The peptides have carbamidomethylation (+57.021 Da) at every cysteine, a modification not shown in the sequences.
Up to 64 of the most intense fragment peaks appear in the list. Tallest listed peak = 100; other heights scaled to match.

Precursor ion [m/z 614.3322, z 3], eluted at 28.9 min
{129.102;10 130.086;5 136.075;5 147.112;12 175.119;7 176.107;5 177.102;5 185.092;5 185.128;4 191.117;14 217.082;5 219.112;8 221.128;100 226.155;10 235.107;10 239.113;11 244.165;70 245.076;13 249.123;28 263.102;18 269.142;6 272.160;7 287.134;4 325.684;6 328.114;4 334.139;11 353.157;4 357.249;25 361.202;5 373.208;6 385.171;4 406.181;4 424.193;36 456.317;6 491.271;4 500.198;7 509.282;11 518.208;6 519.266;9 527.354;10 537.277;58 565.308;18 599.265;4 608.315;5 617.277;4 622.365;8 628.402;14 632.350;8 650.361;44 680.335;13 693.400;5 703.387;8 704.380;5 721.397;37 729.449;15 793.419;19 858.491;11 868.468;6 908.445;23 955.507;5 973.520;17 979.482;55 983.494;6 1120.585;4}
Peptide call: HTNALLAFDETTAVLPK (0.99)
Modified residues: none | Intensity explained: 66% | From protein: Ion-translocating oxidoreductase complex subunit C (rnfC, A3DI53) | Order taken from the database: H1-T2
Fragment annotation: 129.102 -> y1-H2O, 130.086 -> y1-NH3, 147.112 -> y1, 185.128 -> int(AL), 191.117 -> int(AF-CO), 217.082 -> int(DE-CO), 219.112 -> int(AF), 226.155 -> y2-H2O, 235.107 -> int(FD-CO), 239.113 -> b2, 244.165 -> y2, 245.076 -> int(DE), 263.102 -> int(FD), 269.142 -> b5 2+, 272.160 -> int(TAV), 287.134 -> int(TNA), 325.684 -> b6 2+, 334.139 -> int(AFD), 353.157 -> b3, 357.249 -> y3, 361.202 -> b7 2+, 373.208 -> int(TTAV), 406.181 -> b4-H2O, 424.193 -> b4, 456.317 -> y4, 509.282 -> a5, 519.266 -> b5-H2O, 527.354 -> y5, 537.277 -> b5, 622.365 -> a6, 628.402 -> y6, 632.350 -> b6-H2O, 650.361 -> b6, 693.400 -> a7, 703.387 -> b7-H2O, 721.397 -> b7, 729.449 -> y7, 793.419 -> y15-NH3 2+, 858.491 -> y8, 868.468 -> b8, 955.507 -> y9-H2O, 973.520 -> y9, 983.494 -> b9, 1120.585 -> y10

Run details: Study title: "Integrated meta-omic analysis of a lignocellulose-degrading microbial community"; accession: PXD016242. Sample details: organism: SEM1b microbial consortium (Ruminiclostridium thermocellum, Coprothermobacter proteolyticus, Methanothermobacter thermautotrophicus and others); material: cells from culture; medium: spruce cellulose medium; time: 18 h. The protein sample was treated with trypsin for digestion. Instrument: Q Exactive; fragmentation: HCD.